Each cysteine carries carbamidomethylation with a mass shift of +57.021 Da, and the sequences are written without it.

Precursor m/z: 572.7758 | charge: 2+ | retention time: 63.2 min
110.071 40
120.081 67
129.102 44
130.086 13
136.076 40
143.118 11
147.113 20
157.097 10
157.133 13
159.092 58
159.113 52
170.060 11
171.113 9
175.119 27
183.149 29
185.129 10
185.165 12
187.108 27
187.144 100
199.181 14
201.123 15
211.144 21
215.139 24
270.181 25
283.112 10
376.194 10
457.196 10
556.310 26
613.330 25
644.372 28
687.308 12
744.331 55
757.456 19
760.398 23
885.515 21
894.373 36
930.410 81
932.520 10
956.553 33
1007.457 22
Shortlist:
- TLWGDFYSR, probability 98%
Mass error: +1.9 ppm
Measured neutral mass: 1143.537 Da
Annotation: immonium F at 120.081, immonium Y at 136.076, immonium W at 159.092, y1 at 175.119, a2 at 187.144, b2 at 215.139, y7-NH3(2+) at 457.196, y5 at 687.308, y6 at 744.331, y7 at 930.410

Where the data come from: Digestion of the proteins employed trypsin. Instrument and fragmentation method: Orbitrap Exploris 480, HCD.